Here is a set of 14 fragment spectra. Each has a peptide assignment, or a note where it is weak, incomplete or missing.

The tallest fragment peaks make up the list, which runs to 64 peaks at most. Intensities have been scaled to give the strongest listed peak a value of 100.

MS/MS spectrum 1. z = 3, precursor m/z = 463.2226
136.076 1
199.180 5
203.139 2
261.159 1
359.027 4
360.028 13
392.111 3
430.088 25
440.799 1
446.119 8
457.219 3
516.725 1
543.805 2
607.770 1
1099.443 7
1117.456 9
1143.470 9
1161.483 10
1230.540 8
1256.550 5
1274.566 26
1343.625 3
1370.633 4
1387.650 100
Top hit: LLETESFQLNR + a calcium ion in place of two protons (+37.947 Da) (site open) (possible)
Assigned peaks:
ion	m/z
y8^2	516.725
y9	1161.483
y10	1274.566
y9-H2O	1143.470
y10-H2O	1256.550
a2	199.180
precursor-H2O^3	457.219
precursor	1387.650

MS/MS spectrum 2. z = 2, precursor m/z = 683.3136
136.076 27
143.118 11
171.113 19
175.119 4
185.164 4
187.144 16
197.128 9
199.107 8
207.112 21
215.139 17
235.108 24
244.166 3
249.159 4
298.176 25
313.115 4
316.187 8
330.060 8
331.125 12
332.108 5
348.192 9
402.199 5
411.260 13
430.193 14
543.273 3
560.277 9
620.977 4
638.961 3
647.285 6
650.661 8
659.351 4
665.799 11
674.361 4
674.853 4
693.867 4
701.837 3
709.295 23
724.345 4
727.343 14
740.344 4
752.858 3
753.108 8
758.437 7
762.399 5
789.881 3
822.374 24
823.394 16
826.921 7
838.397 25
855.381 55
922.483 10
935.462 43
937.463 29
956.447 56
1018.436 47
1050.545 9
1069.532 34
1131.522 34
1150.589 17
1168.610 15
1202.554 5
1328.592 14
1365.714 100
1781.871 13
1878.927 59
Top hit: YALYDAT[Formyl]YETK (possible); alternatively YALYDATYET[Formyl]K (possible)
Assigned peaks, taking the likeliest candidate:
ion	m/z
y6	740.344
y7	855.381
y8	1018.436
y9	1131.522
y10	1202.554
b2	235.108
b3	348.192
a2	207.112
imm(Y)	136.076

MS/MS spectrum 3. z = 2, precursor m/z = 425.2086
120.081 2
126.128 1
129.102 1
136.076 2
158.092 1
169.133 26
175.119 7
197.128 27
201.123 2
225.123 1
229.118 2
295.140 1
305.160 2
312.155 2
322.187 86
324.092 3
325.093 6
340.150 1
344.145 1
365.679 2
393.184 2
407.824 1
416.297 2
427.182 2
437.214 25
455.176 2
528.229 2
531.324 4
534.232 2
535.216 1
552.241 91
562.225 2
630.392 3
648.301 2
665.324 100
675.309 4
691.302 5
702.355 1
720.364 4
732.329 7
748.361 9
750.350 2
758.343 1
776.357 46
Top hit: ESDLT[Dehydrated]FR (possible); alternatively ESD[Dehydrated]LTFR (unlikely); alternatively ES[Dehydrated]DLTFR (unlikely)
Source protein: Protein unc-80 homolog (Unc80, Q8BLN6); Protein's organism: Mus musculus
Assigned peaks, taking the likeliest candidate:
ion	m/z
y1	175.119
y2	322.187
y6	720.364
b5	528.229
y1-NH3	158.092
y2-NH3	305.160
y6-H2O	702.355
b4-H2O	427.182
int(DLT[Dehydrated])	312.155
imm(F)	120.081

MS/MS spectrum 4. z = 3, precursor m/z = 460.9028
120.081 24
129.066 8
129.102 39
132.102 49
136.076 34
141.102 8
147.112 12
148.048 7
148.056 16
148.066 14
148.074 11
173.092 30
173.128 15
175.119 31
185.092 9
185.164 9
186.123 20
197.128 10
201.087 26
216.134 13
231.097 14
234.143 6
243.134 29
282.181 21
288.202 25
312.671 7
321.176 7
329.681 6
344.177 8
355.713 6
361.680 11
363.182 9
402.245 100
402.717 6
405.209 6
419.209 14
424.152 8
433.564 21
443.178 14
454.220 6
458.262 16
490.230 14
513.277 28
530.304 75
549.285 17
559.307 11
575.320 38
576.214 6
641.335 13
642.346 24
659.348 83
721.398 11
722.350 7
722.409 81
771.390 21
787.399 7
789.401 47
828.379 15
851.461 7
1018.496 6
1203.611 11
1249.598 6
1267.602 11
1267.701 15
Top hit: [Carbamidomethyl]-IKFEM[Oxidation]EQNLR (possible); alternatively IK[Carbamidomethyl]FEM[Oxidation]EQNLR (unlikely)
Assigned peaks, taking the likeliest candidate:
ion	m/z
y1	175.119
y2	288.202
y3	402.245
y4	530.304
y5	659.348
b4	575.320
b5	722.350
b5^2	361.680
b7^2	490.230
y4-NH3	513.277
y5-H2O	641.335
y8-CH4SO	1018.496
b2-NH3	282.181
b2-H2O^2	141.102
b6-CH4SO	787.399
int(KFE)	405.209
int(FEM[Oxidation])	424.152
imm(F)	120.081

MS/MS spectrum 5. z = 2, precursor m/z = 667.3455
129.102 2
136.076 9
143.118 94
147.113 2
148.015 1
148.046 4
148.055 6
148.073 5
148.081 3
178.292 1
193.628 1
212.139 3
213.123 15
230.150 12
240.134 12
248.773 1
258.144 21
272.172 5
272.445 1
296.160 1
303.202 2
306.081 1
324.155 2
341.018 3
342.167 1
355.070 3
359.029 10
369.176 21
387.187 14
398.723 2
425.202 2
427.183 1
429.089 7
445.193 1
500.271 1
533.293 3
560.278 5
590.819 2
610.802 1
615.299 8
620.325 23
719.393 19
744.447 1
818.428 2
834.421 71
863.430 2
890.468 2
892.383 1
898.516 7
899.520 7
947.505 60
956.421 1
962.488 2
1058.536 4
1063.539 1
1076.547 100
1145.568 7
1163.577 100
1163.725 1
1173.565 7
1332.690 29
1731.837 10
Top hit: [Carbamidomethyl]-LSEIDVSTEGVK (possible)
Assigned peaks:
ion	m/z
y1	147.113
y3	303.202
y5	533.293
y6	620.325
y7	719.393
y8	834.421
y9	947.505
y10	1076.547
y11	1163.577
b2	258.144
b3	387.187
b4	500.271
b5	615.299
y1-H2O	129.102
y10-H2O	1058.536
y11-H2O	1145.568
b2-H2O	240.134
b3-H2O	369.176
a1	143.118
a2	230.150
int(SEID)	445.193

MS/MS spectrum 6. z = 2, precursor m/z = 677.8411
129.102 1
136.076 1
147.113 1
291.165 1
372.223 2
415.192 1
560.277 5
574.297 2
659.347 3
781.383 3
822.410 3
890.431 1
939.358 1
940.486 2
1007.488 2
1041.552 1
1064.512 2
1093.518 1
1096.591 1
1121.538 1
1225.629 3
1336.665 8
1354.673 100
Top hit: EERPAPTPWGSK (probable)
Molecular formula: C60H91N17O19; Mass error: -0.0 ppm; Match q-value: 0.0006
Assigned peaks:
ion	m/z
y1	147.113
y3	291.165
y5	574.297
y9	940.486
y10	1096.591
y11	1225.629
b3	415.192
b7	781.383
b9	1064.512
b10	1121.538
y1-H2O	129.102
precursor	1354.673

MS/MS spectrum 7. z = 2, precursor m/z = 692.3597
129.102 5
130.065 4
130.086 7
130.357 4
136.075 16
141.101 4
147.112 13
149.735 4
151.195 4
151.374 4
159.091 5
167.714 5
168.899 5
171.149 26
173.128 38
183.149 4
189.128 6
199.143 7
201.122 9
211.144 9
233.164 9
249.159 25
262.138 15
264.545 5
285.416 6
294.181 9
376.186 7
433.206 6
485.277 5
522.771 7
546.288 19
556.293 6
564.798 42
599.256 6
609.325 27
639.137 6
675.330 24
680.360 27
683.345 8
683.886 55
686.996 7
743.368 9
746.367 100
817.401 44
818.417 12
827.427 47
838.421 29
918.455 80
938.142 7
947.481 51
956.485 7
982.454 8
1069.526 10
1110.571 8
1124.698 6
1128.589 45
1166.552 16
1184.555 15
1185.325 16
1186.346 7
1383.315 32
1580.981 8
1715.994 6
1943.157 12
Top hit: SPAPLTAAEEELR (confident)
Molecular formula: C59H98N16O22; Mass error: +0.5 ppm; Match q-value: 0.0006; Source protein: Twinfilin-1 (Twf1, Q91YR1); Protein's organism: Mus musculus
Assigned peaks:
ion	m/z
y4	546.288
y5	675.330
y6	746.367
y7	817.401
y8	918.455
y10	1128.589
y10^2	564.798
y10-H2O	1110.571

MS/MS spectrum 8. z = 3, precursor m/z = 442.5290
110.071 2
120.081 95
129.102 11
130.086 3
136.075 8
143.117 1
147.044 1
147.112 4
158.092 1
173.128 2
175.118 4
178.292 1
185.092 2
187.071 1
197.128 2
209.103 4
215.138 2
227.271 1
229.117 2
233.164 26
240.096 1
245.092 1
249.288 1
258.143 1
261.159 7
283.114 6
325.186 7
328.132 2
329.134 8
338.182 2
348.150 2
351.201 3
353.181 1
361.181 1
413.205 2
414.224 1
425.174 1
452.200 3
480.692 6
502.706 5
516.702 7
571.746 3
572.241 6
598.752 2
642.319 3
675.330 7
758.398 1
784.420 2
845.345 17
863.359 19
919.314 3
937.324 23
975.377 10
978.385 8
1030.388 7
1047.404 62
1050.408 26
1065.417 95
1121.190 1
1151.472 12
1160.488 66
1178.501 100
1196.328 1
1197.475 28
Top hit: FLSDVYPDGFK plus a calcium ion in place of two protons (+37.947 Da), site not determined (probable)
Source protein: Propionyl-CoA carboxylase alpha chain, mitochondrial (Pcca, Q91ZA3); Protein's organism: Mus musculus
Assigned peaks:
ion	m/z
y1	147.112
y3	351.201
y7	863.359
y8	978.385
y9	1065.417
y10	1178.501
b2	261.159
b8	975.377
y1-H2O	129.102
y1-NH3	130.086
y7-H2O	845.345
y8-H2O^2	480.692
y9-H2O	1047.404
y10-H2O	1160.488
a2	233.164
imm(F)	120.081
imm(Y)	136.075

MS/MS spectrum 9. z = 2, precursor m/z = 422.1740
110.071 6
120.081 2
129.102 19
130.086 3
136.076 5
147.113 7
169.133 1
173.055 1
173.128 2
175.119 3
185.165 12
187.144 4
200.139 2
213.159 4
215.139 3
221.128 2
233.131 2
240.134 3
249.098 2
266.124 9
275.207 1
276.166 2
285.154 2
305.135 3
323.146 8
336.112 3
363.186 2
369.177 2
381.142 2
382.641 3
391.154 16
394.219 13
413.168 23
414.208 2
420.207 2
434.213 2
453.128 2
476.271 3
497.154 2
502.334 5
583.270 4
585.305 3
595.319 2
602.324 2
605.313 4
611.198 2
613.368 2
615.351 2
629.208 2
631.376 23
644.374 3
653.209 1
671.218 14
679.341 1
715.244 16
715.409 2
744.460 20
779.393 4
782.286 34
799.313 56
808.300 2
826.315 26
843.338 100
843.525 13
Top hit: TLEDEAK and a calcium ion in place of two protons (+37.947 Da), position not fixed by the fragments (unlikely)
Assigned peaks:
ion	m/z
y1	147.113
y5	629.208
b2	215.139
b4	497.154
y1-H2O	129.102
y1-NH3	130.086
y2-H2O	200.139
y5-H2O	611.198
a2	187.144
precursor-H2O^2	413.168
precursor	843.338

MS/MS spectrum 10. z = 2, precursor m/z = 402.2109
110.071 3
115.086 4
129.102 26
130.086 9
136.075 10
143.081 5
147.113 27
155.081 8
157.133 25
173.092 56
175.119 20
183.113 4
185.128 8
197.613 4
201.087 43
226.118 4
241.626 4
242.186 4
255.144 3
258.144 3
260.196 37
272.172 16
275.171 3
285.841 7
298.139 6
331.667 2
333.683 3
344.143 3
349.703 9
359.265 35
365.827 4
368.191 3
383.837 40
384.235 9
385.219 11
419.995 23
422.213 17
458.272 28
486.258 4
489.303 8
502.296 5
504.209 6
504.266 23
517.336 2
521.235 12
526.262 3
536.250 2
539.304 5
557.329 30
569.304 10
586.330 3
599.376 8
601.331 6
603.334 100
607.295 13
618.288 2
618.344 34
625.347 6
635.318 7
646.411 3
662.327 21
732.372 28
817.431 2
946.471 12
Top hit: AEVS[Formyl]ELK (probable)
Molecular formula: C34H58N8O14; Mass error: -0.0 ppm; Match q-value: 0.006
Assigned peaks:
ion	m/z
y1	147.113
y2	260.196
y4	504.266
y5	603.334
y6	732.372
b2	201.087
y1-H2O	129.102
y1-NH3	130.086
y2-H2O	242.186
y4-H2O	486.258
a2	173.092
int(EVS[Formyl])	344.143

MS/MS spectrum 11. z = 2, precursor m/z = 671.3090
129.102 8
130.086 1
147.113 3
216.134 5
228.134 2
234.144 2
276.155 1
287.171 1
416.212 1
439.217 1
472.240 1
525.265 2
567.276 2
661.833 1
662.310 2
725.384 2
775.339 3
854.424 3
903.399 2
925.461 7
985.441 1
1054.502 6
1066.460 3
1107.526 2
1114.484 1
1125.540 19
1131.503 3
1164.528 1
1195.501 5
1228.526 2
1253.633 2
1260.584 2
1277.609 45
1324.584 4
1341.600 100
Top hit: LNEM[Oxidation]RDQYEK (probable)
Molecular formula: C55H88N16O21S; Mass error: +0.3 ppm; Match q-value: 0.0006
Assigned peaks:
ion	m/z
y1	147.113
y2	276.155
y3	439.217
y4	567.276
y7	985.441
y8	1114.484
y9	1228.526
b2	228.134
b6	775.339
b7	903.399
b8	1066.460
b9	1195.501
y1-H2O	129.102
y1-NH3	130.086
y9-CH4SO	1164.528
b9-CH4SO	1131.503
precursor	1341.600

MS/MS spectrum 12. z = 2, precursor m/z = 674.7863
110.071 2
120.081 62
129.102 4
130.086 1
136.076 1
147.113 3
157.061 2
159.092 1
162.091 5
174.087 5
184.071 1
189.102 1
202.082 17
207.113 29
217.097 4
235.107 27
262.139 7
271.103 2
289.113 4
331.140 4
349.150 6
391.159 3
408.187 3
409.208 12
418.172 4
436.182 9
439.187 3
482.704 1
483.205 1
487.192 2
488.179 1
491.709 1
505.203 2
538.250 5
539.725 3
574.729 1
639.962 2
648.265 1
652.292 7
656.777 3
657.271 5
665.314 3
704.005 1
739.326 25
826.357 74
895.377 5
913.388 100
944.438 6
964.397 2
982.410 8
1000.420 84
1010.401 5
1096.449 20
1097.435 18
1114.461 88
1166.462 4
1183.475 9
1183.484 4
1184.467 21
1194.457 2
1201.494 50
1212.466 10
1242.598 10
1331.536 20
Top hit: FSNSSSSNEFS[Formyl]K (probable)
Molecular formula: C56H81N15O24; Mass error: +0.1 ppm; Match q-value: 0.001; Source protein: Filaggrin-2 (FLG2, Q5D862); Protein's organism: Homo sapiens
Assigned peaks:
ion	m/z
y1	147.113
y2	262.139
y3	409.208
y4	538.250
y5	652.292
y6	739.326
y7	826.357
y8	913.388
y9	1000.420
y10	1114.461
y11	1201.494
b2	235.107
b3	349.150
b4	436.182
y1-H2O	129.102
y1-NH3	130.086
y8-H2O	895.377
y9-H2O	982.410
y9-H2O^2	491.709
y10-H2O	1096.449
y10-NH3	1097.435
y11-H2O	1183.484
b2-H2O	217.097
b3-H2O	331.140
b4-H2O	418.172
b5-H2O	505.203
a2	207.113
a4	408.187
int(SN-CO)	174.087
int(SN-H2O)	184.071
int(SN)	202.082
int(SNS-H2O)	271.103
int(SNS)	289.113
int(NEF)	391.159
imm(F)	120.081

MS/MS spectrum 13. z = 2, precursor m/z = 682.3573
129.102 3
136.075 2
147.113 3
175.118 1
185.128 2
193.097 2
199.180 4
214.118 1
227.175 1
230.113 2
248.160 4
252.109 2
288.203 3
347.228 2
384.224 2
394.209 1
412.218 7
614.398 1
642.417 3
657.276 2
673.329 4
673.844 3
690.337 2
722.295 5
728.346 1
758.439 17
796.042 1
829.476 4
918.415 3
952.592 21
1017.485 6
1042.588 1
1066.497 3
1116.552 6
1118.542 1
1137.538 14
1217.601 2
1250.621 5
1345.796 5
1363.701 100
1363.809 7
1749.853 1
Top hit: LLNDEDPVVVTK with a sodium ion in place of a proton (+21.982 Da) (unlocalised) (probable)
Source protein: Junction plakoglobin (Jup, Q02257); Protein's organism: Mus musculus
Assigned peaks:
ion	m/z
y1	147.113
y2	248.160
y3	347.228
y6	642.417
y10	1137.538
y11	1250.621
b2	227.175
b6	722.295
b8	918.415
b9	1017.485
b10	1116.552
b11	1217.601
y1-H2O	129.102
a2	199.180
precursor-NH3^2	673.844
precursor	1363.701

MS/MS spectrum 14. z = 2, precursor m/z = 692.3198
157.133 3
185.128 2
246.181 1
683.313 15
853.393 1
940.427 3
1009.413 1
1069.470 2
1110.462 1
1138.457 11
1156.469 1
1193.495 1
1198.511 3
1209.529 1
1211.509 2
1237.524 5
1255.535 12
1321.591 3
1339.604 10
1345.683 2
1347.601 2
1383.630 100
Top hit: ALEEANTELEVK + a calcium ion in place of two protons (+37.947 Da) (site open) (possible)
Assigned peaks:
ion	m/z
y2	246.181
b2	185.128
b9	1009.413
b10	1138.457
b11	1237.524
a2	157.133
a10	1110.462
a11	1209.529
precursor-H2O^2	683.313
precursor	1383.630

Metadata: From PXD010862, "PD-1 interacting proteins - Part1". The sample originates from Mus musculus. Proteins were digested with trypsin. Instrument | Orbitrap Fusion Lumos. Charge deconvolution was applied to those fragments whose charge was readable.